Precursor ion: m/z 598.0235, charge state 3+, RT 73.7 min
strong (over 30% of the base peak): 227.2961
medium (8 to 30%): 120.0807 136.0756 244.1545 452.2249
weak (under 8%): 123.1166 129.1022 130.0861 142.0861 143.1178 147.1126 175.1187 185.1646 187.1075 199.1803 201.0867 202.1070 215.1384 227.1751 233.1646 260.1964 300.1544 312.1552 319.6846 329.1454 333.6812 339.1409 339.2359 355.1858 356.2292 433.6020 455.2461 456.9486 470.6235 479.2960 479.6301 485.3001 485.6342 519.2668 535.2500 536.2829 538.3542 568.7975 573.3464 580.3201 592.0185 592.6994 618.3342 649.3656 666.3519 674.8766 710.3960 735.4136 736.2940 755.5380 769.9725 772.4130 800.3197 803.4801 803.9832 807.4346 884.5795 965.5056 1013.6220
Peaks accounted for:
ion	m/z
y1-H2O	129.1022
y1-NH3	130.0861
y1	147.1126
y2	260.1964
b6++	333.6812
b4-NH3	455.2461
b9++	519.2668
b10++	568.7975
parent-H2O+++	592.0185
b11++	618.3342
b6	666.3519
b12++	674.8766
b13++	710.3960
y7	755.5380
y15++	803.4801
y15++ isotope	803.9832
y8	884.5795
y9	1013.6220
Leading candidate: K(cm)ALTGHLEEVVLALLK (likely, 75%)

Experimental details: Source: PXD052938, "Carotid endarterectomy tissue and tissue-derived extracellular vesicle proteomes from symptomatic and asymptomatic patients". Sample origin: Homo sapiens. Proteins were digested with trypsin. Acquisition details: instrument Orbitrap Exploris 480, fragmentation HCD.